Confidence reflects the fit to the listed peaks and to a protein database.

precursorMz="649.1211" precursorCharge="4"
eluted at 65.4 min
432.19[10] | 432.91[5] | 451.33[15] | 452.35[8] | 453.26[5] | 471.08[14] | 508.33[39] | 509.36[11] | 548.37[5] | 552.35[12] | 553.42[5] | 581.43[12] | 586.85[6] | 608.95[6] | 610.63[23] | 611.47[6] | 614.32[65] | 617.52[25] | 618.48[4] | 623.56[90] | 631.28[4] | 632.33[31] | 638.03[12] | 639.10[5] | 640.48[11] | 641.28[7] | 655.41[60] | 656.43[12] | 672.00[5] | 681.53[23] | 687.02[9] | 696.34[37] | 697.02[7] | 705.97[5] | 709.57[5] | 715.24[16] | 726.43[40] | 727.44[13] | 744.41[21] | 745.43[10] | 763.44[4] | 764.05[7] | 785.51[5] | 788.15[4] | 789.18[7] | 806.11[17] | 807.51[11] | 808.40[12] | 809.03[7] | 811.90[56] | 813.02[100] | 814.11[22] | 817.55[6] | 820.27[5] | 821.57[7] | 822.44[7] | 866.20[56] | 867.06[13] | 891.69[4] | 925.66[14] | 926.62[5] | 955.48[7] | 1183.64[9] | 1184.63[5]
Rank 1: [TMTpro]-YLYPNIDK[TMTpro]DHAFGK[TMTpro]
How sure: very strong
PTMs: a TMTpro tag on the N-terminus, a TMTpro tag on K8 and a TMTpro tag on K14; Elemental formula: C103[13C]21H188N22[15N]6O31; Error: +1.2 ppm; Matched intensity: 49%; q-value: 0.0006; Protein: Signal transducer and activator of transcription 1-alpha/beta (STAT1, P42224); Precursor neutral mass: 2592.455 Da
Annotated peaks:
- 432.19: y5++
- 451.33: y1
- 471.08: y7+++
- 508.33: y2
- 509.36: y2 M+1
- 581.43: b2
- 617.52: y11+++ or b10-H2O+++
- 623.56: b10+++
- 655.41: y3
- 656.43: y3 M+1
- 696.34: b12+++
- 705.97: y7++
- 715.24: b13+++
- 726.43: y4
- 727.44: y4 M+1
- 744.41: b3
- 745.43: b3 M+1
- 763.44: y8++
- 808.40: b8++
- 866.20: b9++
- 925.66: y11++ or b10-H2O++
- 955.48: b5
- 1183.64: b7
- 1184.63: b7 M+1

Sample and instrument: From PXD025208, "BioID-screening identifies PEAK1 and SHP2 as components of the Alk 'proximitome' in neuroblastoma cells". The specimen is from Homo sapiens. Conditions of this sample: strain: neuroblastoma cell line expressing inducible ALK-BirA*; material: cells; extract: streptavidin pull-down of biotinylated proteins. Proteins were cut into peptides with trypsin. Note that the data were acquired on Orbitrap Fusion Lumos with CID fragmentation. Fragment m/z values are accurate only to about 0.5.